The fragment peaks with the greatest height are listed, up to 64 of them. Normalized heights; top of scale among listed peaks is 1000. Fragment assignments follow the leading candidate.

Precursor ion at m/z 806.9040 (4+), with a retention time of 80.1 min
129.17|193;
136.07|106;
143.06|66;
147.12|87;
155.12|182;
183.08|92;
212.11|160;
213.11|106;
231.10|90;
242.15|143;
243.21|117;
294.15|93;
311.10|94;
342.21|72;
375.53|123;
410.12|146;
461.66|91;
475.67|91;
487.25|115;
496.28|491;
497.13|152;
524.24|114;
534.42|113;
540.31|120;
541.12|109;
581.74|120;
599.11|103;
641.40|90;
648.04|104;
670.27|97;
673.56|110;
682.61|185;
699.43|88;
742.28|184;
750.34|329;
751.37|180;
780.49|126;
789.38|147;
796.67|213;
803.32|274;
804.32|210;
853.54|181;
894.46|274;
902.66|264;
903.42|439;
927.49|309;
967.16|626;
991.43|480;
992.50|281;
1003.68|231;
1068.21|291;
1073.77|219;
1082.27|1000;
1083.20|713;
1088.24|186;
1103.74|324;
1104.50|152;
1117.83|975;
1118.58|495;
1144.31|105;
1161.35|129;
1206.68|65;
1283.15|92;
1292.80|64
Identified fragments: 147.12 y1 +K, 294.15 y2 +M[Oxidation], 540.31 y4 +FV, 750.34 y6 +PI, 894.46 y8 +GS, 991.43 y9 +P, 496.28 y9²⁺, 1292.80 y12 +TEA, 902.66 y16²⁺, 803.32 b7, 475.67 b8²⁺ +F, 524.24 b9²⁺ +P, 1161.35 b10 +N, 789.38 b13²⁺ +LFR, 853.54 b14²⁺ +Q, 903.42 b15²⁺ +V, 967.16 b16²⁺ +Q, 1082.27 b18²⁺ +TE, 1117.83 b19²⁺ +A, 670.27 b6-H2O, 751.37 y6 M+1, 992.50 y9 M+1
Top candidate: MAERAEDFPNLFRQVQTEAPGSPIFVM[Oxidation]K
Probability: 99%
Close rivals: none close
Modified residues: oxidation on M27; Chemical formula: C143H222N38O43S2; Theoretical neutral mass: 3223.5794 Da; Precursor error: +2.3 ppm; Matched intensity: 49%; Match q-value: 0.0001; From protein: acetyl-CoA carboxylase (LOC108715603, A0A1L8HZX3); Organism: Xenopus laevis; Observed mass: 3223.587 Da; Order not shown by the fragments: M1-D7, L11-F12, T17-E18, G21-S22, P23-I24, F25-V26

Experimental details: Taxonomy: Xenopus laevis. Proteins were proteolysed with trypsin. The measurements used Orbitrap Fusion as the mass spectrometer and HCD for fragmentation. Low-resolution MS/MS; allow 0.5 m/z on fragment masses.